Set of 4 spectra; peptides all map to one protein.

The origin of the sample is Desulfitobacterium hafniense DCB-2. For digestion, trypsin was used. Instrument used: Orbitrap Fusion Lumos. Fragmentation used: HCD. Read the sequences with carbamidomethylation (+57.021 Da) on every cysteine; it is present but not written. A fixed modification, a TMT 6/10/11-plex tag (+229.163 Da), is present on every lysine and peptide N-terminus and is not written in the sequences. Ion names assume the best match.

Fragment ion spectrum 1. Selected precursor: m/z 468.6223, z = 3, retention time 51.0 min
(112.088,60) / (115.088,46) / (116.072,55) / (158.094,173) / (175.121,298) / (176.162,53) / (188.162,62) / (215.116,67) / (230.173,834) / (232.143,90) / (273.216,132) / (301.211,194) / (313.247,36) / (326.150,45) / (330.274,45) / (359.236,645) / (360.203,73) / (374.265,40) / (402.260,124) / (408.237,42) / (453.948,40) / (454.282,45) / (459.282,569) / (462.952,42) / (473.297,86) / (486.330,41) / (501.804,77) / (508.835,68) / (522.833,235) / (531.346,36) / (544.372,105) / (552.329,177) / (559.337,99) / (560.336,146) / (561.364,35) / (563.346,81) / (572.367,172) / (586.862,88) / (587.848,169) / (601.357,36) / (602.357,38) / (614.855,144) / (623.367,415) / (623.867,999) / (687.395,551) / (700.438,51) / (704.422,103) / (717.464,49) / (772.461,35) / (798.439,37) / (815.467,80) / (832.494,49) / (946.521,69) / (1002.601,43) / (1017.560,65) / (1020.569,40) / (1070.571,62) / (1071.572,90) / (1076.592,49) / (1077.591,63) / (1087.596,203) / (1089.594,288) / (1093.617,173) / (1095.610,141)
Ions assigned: 175.121 [y1], 232.143 [y2], 360.203 [y3], 717.464 [y4], 359.236 [y4++], 832.494 [y5], 473.297 [y6++], 1002.601 [y7], 501.804 [y7++], 552.329 [y8++], 301.211 [b1], 402.260 [b2], 459.282 [b3], 572.367 [b4], 687.395 [b5], 522.833 [b6++], 586.862 [b7++], 158.094 [y1-NH3], 215.116 [y2-NH3], 700.438 [y4-NH3], 815.467 [y5-NH3], 408.237 [y5-NH3++], 273.216 [a1], 374.265 [a2], 544.372 [a4], 462.952 [precursor-NH3+++], 486.330 [int KQ], 601.357 [int DKQ], 112.088 [immonium R-NH3], 230.173 [tag ion]
Sequence: ATGIDKQGR
Estimated confidence: very strong, 99%
Could also be: none

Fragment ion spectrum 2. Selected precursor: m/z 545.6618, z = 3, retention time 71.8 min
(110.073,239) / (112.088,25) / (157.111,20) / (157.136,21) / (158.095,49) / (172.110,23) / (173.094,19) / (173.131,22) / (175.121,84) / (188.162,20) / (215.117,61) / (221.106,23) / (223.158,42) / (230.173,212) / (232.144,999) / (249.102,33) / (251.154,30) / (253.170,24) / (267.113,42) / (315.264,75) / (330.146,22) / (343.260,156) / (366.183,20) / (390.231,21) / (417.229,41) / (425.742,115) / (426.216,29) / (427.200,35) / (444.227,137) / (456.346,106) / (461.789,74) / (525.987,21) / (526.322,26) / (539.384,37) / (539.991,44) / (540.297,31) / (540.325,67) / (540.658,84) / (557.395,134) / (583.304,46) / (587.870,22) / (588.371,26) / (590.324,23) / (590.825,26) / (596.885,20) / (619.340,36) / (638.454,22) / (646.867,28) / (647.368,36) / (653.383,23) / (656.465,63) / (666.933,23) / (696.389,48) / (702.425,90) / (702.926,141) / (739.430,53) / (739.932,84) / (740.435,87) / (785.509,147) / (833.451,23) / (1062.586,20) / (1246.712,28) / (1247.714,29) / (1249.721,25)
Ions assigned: 175.121 [y1], 232.144 [y2], 444.227 [y4], 425.742 [y7++], 590.324 [y10++], 646.867 [y11++], 343.260 [b1], 456.346 [b2], 557.395 [b3], 656.465 [b4], 785.509 [b5], 461.789 [b6++], 702.425 [b10++], 157.111 [y1-H2O], 158.095 [y1-NH3], 215.117 [y2-NH3], 330.146 [y3-NH3], 426.216 [y4-H2O], 427.200 [y4-NH3], 583.304 [y5-NH3], 696.389 [y6-NH3], 833.451 [y7-NH3], 417.229 [y7-NH3++], 539.384 [b3-H2O], 638.454 [b4-H2O], 587.870 [b8-NH3++], 315.264 [a1], 539.991 [precursor-NH3+++], 223.158 [int HI-CO], 249.102 [int EH-H2O], 251.154 [int HI], 267.113 [int EH], 366.183 [int VEH], 110.073 [immonium H], 112.088 [immonium R-NH3], 230.173 [tag ion], 540.325 [precursor-NH3+++ isotope], 540.658 [precursor-NH3+++ 2nd isotope], 588.371 [b8-NH3++ isotope], 590.825 [y10++ isotope], 647.368 [y11++ isotope], 702.926 [b10++ isotope]
Sequence: LITVEHIRPDGR
Estimated confidence: very strong, 99%
Could also be: none

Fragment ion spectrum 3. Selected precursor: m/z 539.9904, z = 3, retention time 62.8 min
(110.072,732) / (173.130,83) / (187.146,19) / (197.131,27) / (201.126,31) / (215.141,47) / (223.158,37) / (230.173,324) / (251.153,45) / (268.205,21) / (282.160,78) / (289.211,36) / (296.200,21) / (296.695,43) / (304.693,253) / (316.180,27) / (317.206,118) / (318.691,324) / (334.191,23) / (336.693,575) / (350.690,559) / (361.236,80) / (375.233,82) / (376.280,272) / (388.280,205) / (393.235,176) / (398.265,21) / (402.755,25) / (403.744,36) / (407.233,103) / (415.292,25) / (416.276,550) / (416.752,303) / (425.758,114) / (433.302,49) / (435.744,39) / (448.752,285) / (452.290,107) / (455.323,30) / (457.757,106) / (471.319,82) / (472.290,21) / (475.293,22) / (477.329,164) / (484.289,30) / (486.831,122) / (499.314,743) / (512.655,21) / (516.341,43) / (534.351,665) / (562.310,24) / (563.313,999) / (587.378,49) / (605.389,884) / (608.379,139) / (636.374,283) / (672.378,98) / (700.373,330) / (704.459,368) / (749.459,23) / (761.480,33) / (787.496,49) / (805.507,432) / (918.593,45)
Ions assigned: 376.280 [y1], 477.329 [y2], 534.351 [y3], 605.389 [y4], 704.459 [y5], 805.507 [y6], 918.593 [y7], 317.206 [b1], 416.276 [b2], 563.313 [b3], 700.373 [b4], 350.690 [b4++], 407.233 [b5++], 457.757 [b6++], 516.341 [y3-H2O], 587.378 [y4-H2O], 787.496 [y6-H2O], 398.265 [b2-H2O], 499.314 [b3-CH4SO], 636.374 [b4-CH4SO], 749.459 [b5-CH4SO], 448.752 [b6-H2O++], 289.211 [a1], 388.280 [a2], 672.378 [a4], 173.130 [int TV-CO], 187.146 [int LT-CO], 197.131 [int LT-H2O], 201.126 [int TV], 215.141 [int LT], 223.158 [int HL-CO], 251.153 [int HL], 110.072 [immonium H], 230.173 [tag ion]
Sequence: SVM(+15.99)HLTVAGTK
Estimated confidence: very strong, 99%
Could also be: none

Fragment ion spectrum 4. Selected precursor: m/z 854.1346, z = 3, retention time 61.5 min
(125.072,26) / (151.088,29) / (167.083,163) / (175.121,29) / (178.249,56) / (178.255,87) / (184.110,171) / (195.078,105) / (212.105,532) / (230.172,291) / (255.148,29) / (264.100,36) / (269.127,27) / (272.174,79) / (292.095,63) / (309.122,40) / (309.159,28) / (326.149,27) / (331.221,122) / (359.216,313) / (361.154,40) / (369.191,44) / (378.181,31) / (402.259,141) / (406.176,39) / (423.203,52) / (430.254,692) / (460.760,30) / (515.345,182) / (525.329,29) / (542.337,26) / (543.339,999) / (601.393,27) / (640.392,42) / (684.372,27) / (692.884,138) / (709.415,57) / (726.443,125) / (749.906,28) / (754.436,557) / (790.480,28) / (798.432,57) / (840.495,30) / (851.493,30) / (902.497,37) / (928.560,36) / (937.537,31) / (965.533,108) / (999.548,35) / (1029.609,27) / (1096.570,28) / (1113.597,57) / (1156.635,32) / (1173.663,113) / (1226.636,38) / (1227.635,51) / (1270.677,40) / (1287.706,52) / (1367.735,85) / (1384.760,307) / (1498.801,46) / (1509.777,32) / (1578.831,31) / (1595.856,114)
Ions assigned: 175.121 [y1], 272.174 [y2], 928.560 [y6], 1029.609 [y7], 1173.663 [y9], 1287.706 [y10], 1384.760 [y11], 692.884 [y11++], 1498.801 [y12], 749.906 [y12++], 1595.856 [y13], 798.432 [y13++], 359.216 [b1], 430.254 [b2], 543.339 [b3], 640.392 [b4], 754.436 [b5], 851.493 [b6], 965.533 [b7], 255.148 [y2-NH3], 369.191 [y3-NH3], 840.495 [y5-NH3], 1156.635 [y9-NH3], 1270.677 [y10-NH3], 1367.735 [y11-NH3], 684.372 [y11-NH3++], 1578.831 [y13-NH3], 525.329 [b3-H2O], 331.221 [a1], 402.259 [a2], 515.345 [a3], 726.443 [a5], 937.537 [a7], 184.110 [int PN-CO], 212.105 [int PN], 269.127 [int PNG], 309.159 [int PNP], 326.149 [int NPN], 423.203 [int PNPN], 230.172 [tag ion]
Sequence: EALPNPNPNPNGSTANKNPR
Estimated confidence: very strong, 99%
Could also be: none

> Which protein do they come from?
Polyribonucleotide nucleotidyltransferase (pnp, B8FR00).

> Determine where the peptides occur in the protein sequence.
SVMHLTVAGTK (174-184), LITVEHIRPDGR (313-324), ATGIDKQGR (687-695), EALPNPNPNPNGSTANKNPR (702-721).

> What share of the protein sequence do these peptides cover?
52 of the 723 residues, or 7%.